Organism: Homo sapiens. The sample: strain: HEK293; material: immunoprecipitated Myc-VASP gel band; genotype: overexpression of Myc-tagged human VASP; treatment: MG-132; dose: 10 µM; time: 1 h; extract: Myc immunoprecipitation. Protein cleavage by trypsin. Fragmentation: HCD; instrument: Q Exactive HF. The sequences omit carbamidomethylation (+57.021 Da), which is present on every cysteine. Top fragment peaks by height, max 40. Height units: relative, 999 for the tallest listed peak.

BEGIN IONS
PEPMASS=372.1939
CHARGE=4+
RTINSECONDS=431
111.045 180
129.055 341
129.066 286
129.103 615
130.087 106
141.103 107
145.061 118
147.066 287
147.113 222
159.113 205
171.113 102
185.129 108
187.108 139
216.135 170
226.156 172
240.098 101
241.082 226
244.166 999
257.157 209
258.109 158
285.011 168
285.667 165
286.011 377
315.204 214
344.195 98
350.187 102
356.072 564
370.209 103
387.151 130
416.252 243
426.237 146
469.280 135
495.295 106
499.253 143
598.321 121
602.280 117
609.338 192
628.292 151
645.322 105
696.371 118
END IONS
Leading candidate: VSKQEEASGGPTAPK (0.99)
Modifications: none
Formula: C62H104N18O24
Monoisotopic mass: 1484.7471 Da
Matched intensity: 49%
Bonds covered: 7 of 14
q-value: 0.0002
Source protein: Vasodilator-stimulated phosphoprotein (VASP, P50552)
Position in protein: 238-252
Protein's organism: Homo sapiens
Measured neutral mass: 1484.746 Da
Stretches of unproven order: V1-S2, Q4-G9, T12-A13
Fragment annotation: y1 +K at 147.113 | y2 +P at 244.166 | y4 +TA at 416.252 | y5^2 +P at 257.157 | y6^2 +G at 285.667 | b2 +VS at 187.108 | b3 +K at 315.204 | y1-18 at 129.103 | y1-17 at 130.087 | y2-18 at 226.156 | y5-18 at 495.295 | y7-18 at 609.338 | y8-18 at 696.371 | b4-17 at 426.237 | a2 at 159.113 | int(SKQ) at 344.195 | int(QEE) at 387.151